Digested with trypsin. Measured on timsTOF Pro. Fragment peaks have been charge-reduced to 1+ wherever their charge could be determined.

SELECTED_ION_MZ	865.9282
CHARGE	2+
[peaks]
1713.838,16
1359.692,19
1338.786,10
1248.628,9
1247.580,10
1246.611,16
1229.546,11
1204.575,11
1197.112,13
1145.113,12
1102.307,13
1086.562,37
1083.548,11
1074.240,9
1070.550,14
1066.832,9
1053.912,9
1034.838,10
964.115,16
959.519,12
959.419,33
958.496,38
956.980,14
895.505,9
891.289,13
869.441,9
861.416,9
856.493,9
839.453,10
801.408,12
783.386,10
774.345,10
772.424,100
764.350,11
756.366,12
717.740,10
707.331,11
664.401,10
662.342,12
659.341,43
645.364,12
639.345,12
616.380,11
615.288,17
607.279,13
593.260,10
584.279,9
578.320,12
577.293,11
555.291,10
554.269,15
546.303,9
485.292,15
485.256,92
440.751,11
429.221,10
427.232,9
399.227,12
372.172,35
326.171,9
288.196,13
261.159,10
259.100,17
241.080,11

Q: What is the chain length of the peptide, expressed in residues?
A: Length: 13 residues.

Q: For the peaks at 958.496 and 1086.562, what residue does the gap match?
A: That is a gap of 128.066, so it matches glutamine (Q) (residue mass 128.059).

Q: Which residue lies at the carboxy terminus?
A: R, that is, arginine.

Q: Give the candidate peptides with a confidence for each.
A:
#1 [Acetyl]-SEILC[Carbamidomethyl]QWLNQELR 0.99

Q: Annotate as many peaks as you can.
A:
b2-H2O 241.080
y2 288.196
b3 372.172
y3-H2O 399.227
b4 485.256
y9-NH3^2+ 615.288
y5 659.341
y6 772.424
y12^2+ 801.408
y7 958.496
b7 959.419
y8 1086.562
y9-NH3 1229.546

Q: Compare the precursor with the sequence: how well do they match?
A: Theoretical m/z = 865.9302, thus error = -2.3 ppm.